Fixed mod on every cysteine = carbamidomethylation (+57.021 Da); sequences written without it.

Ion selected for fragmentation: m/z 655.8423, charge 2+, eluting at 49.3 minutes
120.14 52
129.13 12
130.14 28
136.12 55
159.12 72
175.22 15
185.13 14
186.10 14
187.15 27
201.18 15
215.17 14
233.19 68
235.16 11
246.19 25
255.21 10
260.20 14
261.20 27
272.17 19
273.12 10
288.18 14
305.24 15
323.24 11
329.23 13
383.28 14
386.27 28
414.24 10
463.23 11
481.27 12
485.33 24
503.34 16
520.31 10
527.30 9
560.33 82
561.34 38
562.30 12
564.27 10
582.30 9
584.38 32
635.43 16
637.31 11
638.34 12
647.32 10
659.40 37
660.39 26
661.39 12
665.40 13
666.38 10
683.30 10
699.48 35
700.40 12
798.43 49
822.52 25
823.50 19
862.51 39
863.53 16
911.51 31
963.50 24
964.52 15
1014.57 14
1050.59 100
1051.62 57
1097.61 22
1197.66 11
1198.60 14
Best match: LFSTYDVVGGPR 0.99
Monoisotopic mass: 1309.6667 Da; Cleavages seen: 11 of 11; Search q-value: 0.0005; From protein: Endonuclease/exonuclease/phosphatase domain-containing protein (Tb09.160.2280, Q38FG5); Species: Trypanosoma brucei
Peak assignments: 175.22 [y1], 272.17 [y2], 329.23 [y3], 386.27 [y4], 485.33 [y5], 584.38 [y6], 699.48 [y7], 862.51 [y8], 963.50 [y9], 1050.59 [y10], 1197.66 [y11], 261.20 [b2], 255.21 [y2-17], 233.19 [a2], 120.14 [immonium F], 136.12 [immonium Y], 700.40 [y7 isotope], 863.53 [y8 isotope], 1051.62 [y10 isotope]

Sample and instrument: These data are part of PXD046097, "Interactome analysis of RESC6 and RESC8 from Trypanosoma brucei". This one is from Trypanosoma brucei. The study asks how the organizer protein RESC14 shapes protein interactions within the RNA editing substrate binding complex in Trypanosoma brucei mitochondria. RESC6 and RESC8 were TurboID-tagged in a RESC14 RNAi background, biotinylated mitochondrial proteins were pulled down with streptavidin, and the parental 29-13 cells served as the negative control. Conditions of this sample: strain: procyclic form 29-13; material: mitochondrial extract; extract: streptavidin pulldown of biotinylated proteins; genotype: RESC6-TurboID, RESC14 RNAi. The protein sample was treated with trypsin for digestion. Spectra were recorded on Orbitrap Fusion Lumos using HCD fragmentation. Fragment masses are of low resolution, good to about 0.5 m/z.